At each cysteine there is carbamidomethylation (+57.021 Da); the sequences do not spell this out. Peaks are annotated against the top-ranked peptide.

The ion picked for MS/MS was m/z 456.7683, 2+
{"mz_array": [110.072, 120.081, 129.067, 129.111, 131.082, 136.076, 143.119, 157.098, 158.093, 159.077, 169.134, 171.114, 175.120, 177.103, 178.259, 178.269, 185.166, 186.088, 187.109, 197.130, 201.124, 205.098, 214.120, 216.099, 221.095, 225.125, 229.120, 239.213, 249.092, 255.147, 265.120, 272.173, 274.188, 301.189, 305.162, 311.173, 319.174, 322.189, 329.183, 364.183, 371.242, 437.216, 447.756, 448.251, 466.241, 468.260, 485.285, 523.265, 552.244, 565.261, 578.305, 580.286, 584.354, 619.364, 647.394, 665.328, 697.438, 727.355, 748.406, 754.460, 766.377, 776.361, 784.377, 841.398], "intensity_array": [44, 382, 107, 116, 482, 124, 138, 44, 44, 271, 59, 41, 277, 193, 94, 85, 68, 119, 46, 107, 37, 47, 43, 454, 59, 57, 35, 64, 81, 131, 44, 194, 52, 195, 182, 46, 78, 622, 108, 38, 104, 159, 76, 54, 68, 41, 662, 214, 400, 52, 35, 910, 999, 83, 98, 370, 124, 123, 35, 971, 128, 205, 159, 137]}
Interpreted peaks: 175.120 (y1), 272.173 (y2), 371.242 (y3), 485.285 (y4), 584.354 (y5), 697.438 (y6), 754.460 (y7), 159.077 (b2), 216.099 (b3), 329.183 (b4), 158.093 (y1-17), 255.147 (y2-17), 468.260 (y4-17), 311.173 (b4-18), 131.082 (a2), 301.189 (a4), 448.251 (precursor-17(2+)), 129.067 (internal AG), 143.119 (internal GL-28), 169.134 (internal VP-28), 171.114 (internal GL), 197.130 (internal VP), 214.120 (internal VN)
Sequence: SAGLVNVPR
Confidence: secure, 99%
Modified residues: none; Explained intensity: 49%; Bonds covered: 7 of 8; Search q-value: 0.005; Protein: Electron transfer flavoprotein-ubiquinone oxidoreductase (etf, Q2KAM3)

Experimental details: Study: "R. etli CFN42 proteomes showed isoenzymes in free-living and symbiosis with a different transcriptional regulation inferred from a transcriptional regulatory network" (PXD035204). Species: Rhizobium etli CFN 42. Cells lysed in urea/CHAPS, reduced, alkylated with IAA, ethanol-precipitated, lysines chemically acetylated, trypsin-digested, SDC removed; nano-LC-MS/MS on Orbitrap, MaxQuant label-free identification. Recorded for this sample: strain: CFN42; material: bacteroids from root nodules; setting: symbiosis with Phaseolus vulgaris; time: 18 days post-inoculation. For digestion, trypsin was used. The mass spectrometer used was LTQ, with HCD as the fragmentation method.